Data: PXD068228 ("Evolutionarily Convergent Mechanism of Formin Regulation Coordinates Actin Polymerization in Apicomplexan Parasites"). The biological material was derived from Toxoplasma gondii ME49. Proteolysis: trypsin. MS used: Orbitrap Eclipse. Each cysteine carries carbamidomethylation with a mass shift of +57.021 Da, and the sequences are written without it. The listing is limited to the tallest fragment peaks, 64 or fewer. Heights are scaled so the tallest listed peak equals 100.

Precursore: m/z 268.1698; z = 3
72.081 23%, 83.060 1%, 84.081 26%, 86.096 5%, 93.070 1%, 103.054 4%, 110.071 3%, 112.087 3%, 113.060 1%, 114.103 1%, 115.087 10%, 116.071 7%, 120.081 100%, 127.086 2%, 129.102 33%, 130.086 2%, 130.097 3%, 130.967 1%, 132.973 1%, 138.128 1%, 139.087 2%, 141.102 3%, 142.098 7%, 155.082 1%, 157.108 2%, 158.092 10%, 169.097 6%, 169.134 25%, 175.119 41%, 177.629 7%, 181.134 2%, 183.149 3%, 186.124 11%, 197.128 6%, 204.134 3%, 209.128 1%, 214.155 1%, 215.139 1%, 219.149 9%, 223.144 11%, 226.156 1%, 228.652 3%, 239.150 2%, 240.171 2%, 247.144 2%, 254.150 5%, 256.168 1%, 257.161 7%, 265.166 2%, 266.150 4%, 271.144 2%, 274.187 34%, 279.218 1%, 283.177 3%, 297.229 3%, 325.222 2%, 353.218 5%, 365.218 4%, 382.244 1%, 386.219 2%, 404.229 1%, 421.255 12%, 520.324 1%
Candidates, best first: {"GKPVFVR": "98%"}
Calculated mass: 801.4861 Da | Intensity explained: 70% | Protein: Ubiquinol cytochrome c oxidoreductase, putative (TGME49_320220, A0A125YZC1) | Residues: 383-389 | Protein's organism: Toxoplasma gondii | Observed mass: 801.488 Da | Order not fixed by the main ion series: G1-K2
Interpreted peaks:
V immonium 72.081
K-NH3 immonium 84.081
R-NH3 immonium 112.087
F immonium 120.081
y(1)-H2O 157.108
y(1)-NH3 158.092
b(2)-NH3 169.097
internal PV-CO 169.134
y(1) 175.119
b(2) 186.124
internal PV 197.128
internal VF-CO 219.149
internal KP 226.156
internal VF 247.144
y(2)-NH3 257.161
b(3)-H2O 265.166
b(3)-NH3 266.150
y(2) 274.187
b(3) 283.177
internal KPV 325.222
b(4)-NH3 365.218
b(4) 382.244
y(3)-NH3 404.229
y(3) 421.255
y(4) 520.324